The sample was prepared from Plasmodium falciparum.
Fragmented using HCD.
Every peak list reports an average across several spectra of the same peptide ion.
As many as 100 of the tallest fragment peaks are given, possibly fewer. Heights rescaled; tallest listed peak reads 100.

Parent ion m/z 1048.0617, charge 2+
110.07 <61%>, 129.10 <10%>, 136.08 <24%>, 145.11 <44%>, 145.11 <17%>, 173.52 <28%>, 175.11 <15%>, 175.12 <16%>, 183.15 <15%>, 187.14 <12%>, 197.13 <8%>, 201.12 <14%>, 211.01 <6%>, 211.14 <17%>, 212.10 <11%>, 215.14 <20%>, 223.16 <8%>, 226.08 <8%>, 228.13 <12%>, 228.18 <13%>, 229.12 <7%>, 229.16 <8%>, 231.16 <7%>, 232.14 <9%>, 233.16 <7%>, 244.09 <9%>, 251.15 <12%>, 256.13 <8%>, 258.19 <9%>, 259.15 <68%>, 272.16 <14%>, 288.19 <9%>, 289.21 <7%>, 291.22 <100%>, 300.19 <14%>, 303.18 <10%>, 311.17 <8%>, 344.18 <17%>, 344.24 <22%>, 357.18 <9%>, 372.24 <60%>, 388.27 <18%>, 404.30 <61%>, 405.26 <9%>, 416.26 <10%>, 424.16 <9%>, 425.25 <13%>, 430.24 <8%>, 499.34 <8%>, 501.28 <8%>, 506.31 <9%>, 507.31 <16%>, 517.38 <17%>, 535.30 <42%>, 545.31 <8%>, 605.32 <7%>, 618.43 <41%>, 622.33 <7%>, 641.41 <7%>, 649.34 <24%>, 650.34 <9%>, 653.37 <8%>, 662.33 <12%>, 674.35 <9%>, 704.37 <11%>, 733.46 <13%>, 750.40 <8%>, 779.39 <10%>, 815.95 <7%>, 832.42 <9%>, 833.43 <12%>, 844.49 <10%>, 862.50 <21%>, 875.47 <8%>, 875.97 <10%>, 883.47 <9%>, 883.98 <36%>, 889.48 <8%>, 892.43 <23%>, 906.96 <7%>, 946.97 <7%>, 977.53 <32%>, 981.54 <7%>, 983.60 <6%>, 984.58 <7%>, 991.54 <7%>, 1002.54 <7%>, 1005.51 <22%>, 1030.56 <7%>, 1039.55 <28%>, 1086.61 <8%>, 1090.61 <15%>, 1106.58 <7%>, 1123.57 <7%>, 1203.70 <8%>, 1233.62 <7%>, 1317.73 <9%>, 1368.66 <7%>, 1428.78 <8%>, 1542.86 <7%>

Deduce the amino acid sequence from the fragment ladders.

The neutral mass of the precursor (m/z 1048.0617, 2+) is 2094.109 Da.

With water plus a proton (19.018) as the starting point, the y ladder from the C-terminus reads:
y1 291.22: +272.20 = K(+144.10)
y2 404.30: +113.08 = L/I
y3 517.38: +113.08 = L/I
y4 618.43: +101.05 = T
y5 733.46: +115.03 = D
y6 862.50: +129.04 = E
y7 977.53: +115.03 = D
y8 1090.61: +113.08 = L/I
y9 1203.70: +113.09 = L/I
y10 1317.73: +114.03 = N
MH+ - last y ion: 777.39 = an open gap

b series read N-terminus first; origin at a proton (1.007):
b1 259.15: +258.14 = N with the terminal +144.10
b2 372.24: +113.09 = L/I
b3 535.30: +163.06 = Y
b4 649.34: +114.04 = N
b6 892.43: +243.09 = a gap that fits D + Q, or E + N, or G + W (order open)
b7 1005.51: +113.08 = L/I
b9 1233.62: +228.11 = a gap that fits D + L/I, or E + V, or M + P (order open)

Joining the ladders at b 649.34 and y 1317.73: 129.05 = E

We match the spectrum to (+144.10)-NIYNENLLDEDTLLK(+144.10), calculated mass 2094.109 Da. The mass differences alone cannot distinguish L from I.

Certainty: 99%
Fragment assignments: imm Y = 136.08; tag ion = 145.11; TL-CO internal = 187.14; TL-H2O internal = 197.13; LD-CO internal = 201.12; TL internal = 215.14; NE-H2O internal = 226.08; NL internal = 228.13; LD internal = 229.12; a1 = 231.16; NE internal = 244.09; b1 = 259.15; y1 = 291.22; a2 = 344.24; ENL internal = 357.18; b2 = 372.24; y2 = 404.30; a3 = 507.31; y3 = 517.38; b3 = 535.30; y4 = 618.43; b4 = 649.34; b4 iso1 = 650.34; y5 = 733.46; y6-H2O = 844.49; y6 = 862.50; b6 = 892.43; y7 = 977.53; b7 = 1005.51; p-NH3++ = 1039.55; y8 = 1090.61; y9 = 1203.70; b9 = 1233.62; y10 = 1317.73; y11-H2O = 1428.78